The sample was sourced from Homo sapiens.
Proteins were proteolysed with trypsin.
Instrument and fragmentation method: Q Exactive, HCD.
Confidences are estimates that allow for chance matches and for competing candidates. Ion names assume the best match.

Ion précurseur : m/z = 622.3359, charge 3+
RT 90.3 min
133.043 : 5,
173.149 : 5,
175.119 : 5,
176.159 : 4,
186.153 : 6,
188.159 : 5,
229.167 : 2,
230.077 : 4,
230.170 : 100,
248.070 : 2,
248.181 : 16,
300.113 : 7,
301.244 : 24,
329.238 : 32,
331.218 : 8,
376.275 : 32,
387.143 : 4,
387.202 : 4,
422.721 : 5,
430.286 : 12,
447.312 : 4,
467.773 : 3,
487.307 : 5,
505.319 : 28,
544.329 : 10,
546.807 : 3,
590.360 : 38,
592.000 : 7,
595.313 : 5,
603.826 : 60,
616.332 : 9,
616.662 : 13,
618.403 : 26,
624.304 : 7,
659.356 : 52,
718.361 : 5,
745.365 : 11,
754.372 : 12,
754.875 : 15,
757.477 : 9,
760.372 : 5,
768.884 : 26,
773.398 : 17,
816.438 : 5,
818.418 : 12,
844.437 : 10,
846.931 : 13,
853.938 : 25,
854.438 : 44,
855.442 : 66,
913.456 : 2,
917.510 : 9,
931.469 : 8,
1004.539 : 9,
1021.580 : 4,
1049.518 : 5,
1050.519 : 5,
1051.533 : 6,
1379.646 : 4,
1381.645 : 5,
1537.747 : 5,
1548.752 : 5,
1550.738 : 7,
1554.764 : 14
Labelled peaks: 376.275 (y1 +K(tmt)); 505.319 (y2 +E); 618.403 (y3 +L); 467.773 (y5(2+) +C(cam)R); 546.807 (y7(2+) +AS); 603.826 (y8(2+) +N); 718.361 (y10(2+) +ND); 768.884 (y11(2+) +T); 329.238 (b1 +(tmt)-V); 430.286 (b2 +T); 544.329 (b3 +N); 659.356 (b4 +D); 773.398 (b5 +N); 844.437 (b6 +A); 931.469 (b7 +S); 624.304 (b9(2+) +C(cam)R); 745.365 (b11(2+) +LE); 487.307 (y2-H2O); 757.477 (y4-NH3); 917.510 (y5-NH3); 1004.539 (y6-NH3); 595.313 (y8-NH3(2+)); 760.372 (y11-NH3(2+)); 913.456 (b7-H2O); 301.244 (a1); 816.438 (a6); 616.332 (p-H2O(3+)); 616.662 (p-NH3(3+)); 230.077 (int. ND); 248.070 (int. SC(cam)); 133.043 (imm(C(cam))); 230.170 (whole tag)
Suggested sequence: (tmt)-VTNDNASC(cam)RLEK(tmt) - 99%
PTMs: a TMT 6/10/11-plex tag on the N-terminus, carbamidomethylation on C8 and a TMT 6/10/11-plex tag on K12
Elemental formula: C71[13C]8H135N21[15N]2O26S
Calculated monoisotopic mass: 1863.9878 Da
Error: -1.1 ppm
Bond coverage: 10 of 11
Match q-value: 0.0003
From protein: CCN family member 2 (CCN2, P29279)
Species: Homo sapiens
Measured neutral mass: 1863.986 Da
Order taken from the database: C8-R9